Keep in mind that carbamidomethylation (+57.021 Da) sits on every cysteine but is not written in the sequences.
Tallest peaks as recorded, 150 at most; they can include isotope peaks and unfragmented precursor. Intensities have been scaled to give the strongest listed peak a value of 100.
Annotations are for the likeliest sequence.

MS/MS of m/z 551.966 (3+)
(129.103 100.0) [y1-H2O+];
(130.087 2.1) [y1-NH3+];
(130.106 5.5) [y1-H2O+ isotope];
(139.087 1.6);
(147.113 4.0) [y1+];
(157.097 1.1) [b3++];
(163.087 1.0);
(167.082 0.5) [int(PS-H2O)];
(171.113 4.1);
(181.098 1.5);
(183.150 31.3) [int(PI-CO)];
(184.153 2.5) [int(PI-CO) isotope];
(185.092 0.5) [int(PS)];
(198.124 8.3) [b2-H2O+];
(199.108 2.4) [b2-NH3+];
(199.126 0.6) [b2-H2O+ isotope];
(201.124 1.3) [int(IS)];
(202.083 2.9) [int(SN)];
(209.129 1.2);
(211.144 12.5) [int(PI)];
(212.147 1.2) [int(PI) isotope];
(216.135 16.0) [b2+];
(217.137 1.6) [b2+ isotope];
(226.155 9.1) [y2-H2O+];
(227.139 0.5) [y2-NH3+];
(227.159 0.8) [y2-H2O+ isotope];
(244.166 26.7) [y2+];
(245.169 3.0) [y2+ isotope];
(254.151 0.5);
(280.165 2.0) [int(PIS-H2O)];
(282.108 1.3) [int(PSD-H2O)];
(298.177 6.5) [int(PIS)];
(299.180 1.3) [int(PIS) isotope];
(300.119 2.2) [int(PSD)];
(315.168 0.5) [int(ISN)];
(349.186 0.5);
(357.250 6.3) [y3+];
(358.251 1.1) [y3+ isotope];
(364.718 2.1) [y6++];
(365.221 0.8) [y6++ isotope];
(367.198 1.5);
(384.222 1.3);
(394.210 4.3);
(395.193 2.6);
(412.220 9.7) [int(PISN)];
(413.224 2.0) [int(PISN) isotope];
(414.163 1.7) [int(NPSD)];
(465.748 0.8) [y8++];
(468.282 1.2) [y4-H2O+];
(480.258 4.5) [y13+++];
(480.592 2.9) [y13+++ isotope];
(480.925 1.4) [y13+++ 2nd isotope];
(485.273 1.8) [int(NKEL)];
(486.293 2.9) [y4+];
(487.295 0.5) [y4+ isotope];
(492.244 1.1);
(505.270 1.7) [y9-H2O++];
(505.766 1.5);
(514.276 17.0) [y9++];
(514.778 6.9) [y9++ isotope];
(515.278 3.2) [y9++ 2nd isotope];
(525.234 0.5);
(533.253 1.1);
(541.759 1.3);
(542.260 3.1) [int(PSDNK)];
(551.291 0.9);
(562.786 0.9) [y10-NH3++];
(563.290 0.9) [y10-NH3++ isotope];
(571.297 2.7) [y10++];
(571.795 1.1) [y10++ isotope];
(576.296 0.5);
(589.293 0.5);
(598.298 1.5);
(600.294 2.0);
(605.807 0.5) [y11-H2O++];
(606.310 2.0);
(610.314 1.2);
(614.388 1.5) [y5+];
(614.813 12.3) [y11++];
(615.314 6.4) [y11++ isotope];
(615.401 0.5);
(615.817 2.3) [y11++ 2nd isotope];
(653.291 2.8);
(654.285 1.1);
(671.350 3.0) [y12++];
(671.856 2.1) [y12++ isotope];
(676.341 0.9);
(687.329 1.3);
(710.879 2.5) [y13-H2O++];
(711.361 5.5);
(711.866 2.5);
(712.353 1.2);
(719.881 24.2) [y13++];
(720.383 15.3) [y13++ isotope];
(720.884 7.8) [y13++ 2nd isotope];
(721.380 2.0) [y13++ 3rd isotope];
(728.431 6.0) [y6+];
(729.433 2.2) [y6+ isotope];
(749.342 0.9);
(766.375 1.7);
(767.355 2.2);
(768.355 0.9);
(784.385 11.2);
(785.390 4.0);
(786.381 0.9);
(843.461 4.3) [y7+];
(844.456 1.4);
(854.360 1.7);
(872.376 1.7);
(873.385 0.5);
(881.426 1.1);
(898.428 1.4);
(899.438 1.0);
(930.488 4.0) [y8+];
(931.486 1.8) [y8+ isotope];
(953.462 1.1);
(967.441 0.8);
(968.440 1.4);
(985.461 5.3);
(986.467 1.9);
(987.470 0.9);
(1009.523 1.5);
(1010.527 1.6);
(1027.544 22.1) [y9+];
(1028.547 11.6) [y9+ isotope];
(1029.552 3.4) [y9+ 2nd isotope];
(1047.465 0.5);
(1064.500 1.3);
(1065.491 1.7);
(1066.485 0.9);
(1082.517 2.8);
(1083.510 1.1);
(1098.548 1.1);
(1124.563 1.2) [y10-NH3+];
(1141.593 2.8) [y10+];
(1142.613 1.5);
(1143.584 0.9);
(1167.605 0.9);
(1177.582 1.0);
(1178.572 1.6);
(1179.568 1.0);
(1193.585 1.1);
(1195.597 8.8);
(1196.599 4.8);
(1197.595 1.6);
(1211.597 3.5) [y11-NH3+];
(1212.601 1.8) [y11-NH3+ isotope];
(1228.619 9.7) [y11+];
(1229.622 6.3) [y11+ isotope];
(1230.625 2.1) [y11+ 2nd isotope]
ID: SKPISNPSDNKELPK (prob. 99%)
Formula: C71H120N20O25 | Calculated mass: 1652.8733 Da | Taxon: Homo sapiens | Measured neutral mass: 1652.876 Da

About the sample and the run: Origin (species): Homo sapiens. Fragmentation: HCD.